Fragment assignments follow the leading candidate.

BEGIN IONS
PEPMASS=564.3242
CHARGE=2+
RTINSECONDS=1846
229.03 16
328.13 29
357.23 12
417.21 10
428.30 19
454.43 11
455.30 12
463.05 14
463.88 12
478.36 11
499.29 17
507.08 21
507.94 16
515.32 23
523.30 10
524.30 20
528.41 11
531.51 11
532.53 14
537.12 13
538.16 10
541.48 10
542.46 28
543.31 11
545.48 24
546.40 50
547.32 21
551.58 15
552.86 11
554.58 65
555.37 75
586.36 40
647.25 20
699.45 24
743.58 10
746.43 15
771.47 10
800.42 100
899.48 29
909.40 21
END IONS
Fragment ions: 357.23 y3 | 428.30 y4 | 515.32 y5 | 586.36 y6 | 699.45 y7 | 800.42 y8 | 899.48 y9 | 229.03 b2 | 328.13 b3 | 771.47 b8 | 524.30 b5-H2O | 555.37 p-H2O²⁺
Match: NNVTIASAPIK
Confidence in the match: 0.99
Modifications: none | Monoisotopic mass: 1126.6346 Da | Mass error: -0.7 ppm | Matched intensity: 45% | Order taken from the database: P9-K11

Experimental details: The protease used was trypsin. Instrument: LTQ Orbitrap Velos, CID. MS2 resolution: low (0.5 m/z tolerance).